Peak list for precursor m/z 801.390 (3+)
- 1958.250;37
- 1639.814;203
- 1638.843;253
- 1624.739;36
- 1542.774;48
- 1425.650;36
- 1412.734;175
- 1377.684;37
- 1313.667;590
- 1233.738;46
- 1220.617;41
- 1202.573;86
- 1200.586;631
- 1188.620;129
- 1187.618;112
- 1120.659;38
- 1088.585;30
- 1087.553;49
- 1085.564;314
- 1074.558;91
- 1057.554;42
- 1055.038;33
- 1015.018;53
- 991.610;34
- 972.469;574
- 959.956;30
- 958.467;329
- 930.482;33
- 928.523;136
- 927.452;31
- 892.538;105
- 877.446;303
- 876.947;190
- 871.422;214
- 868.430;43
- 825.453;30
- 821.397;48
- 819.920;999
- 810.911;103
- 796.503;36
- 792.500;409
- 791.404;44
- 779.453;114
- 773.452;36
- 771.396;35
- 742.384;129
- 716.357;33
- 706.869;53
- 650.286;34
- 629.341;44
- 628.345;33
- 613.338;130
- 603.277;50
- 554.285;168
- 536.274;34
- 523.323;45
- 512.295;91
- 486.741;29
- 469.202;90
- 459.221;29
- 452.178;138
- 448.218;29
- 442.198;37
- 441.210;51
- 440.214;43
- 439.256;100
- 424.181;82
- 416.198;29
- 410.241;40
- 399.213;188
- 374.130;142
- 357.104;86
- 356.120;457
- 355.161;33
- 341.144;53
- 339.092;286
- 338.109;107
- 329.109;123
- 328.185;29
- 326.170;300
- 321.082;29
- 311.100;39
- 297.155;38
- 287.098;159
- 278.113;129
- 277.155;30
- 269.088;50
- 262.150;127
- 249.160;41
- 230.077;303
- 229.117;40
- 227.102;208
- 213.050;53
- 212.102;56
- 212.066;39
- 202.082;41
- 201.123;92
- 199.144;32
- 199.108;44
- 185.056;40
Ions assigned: [(262.150, "y2+"), (399.213, "y3+"), (512.295, "y4+"), (613.338, "y5+"), (742.384, "y6+"), (871.422, "y7+"), (972.469, "y8+"), (486.741, "y8++"), (1085.564, "y9+"), (1200.586, "y10+"), (1313.667, "y11+"), (1412.734, "y12+"), (706.869, "y12++"), (771.396, "y13++"), (1638.843, "y14+"), (819.920, "y14++"), (876.947, "y15++"), (958.467, "y16++"), (1015.018, "y17++"), (230.077, "b2+"), (287.098, "b3+"), (374.130, "b4+"), (650.286, "b6+"), (1202.573, "b11+"), (810.911, "y14-H2O++"), (868.430, "y15-NH3++"), (212.066, "b2-H2O+"), (213.050, "b2-NH3+"), (269.088, "b3-H2O+"), (356.120, "b4-H2O+"), (357.104, "b4-NH3+"), (469.202, "b5-H2O+"), (202.082, "a2+"), (199.108, "int. PE-CO"), (201.123, "int. SI"), (212.102, "int. NP"), (227.102, "int. PE"), (229.117, "int. EV"), (249.160, "int. IY-CO"), (277.155, "int. IY"), (278.113, "int. YN"), (326.170, "int. PEV"), (328.185, "int. VLD"), (341.144, "int. NPE"), (439.256, "int. PEVL"), (440.214, "int. NPEV"), (554.285, "int. PEVLD"), (877.446, "y15++ 13C")]
Proposed sequence: DNGSIYNPEVLDITEETLHSR 99%
PTMs: none
Chemical formula: C102H160N28O39
Monoisotopic mass: 2401.1397 Da
Matched intensity: 71%
Taxon: Homo sapiens
Precursor neutral mass: 2401.148 Da

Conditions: Sample organism: Homo sapiens. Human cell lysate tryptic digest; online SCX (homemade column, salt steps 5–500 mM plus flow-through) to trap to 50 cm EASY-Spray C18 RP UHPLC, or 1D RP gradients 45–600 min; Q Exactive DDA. Recorded for this sample: material: cell lysate tryptic digest; method: 1D RP UHPLC-MS/MS, 600 min gradient. Acquired with HCD fragmentation.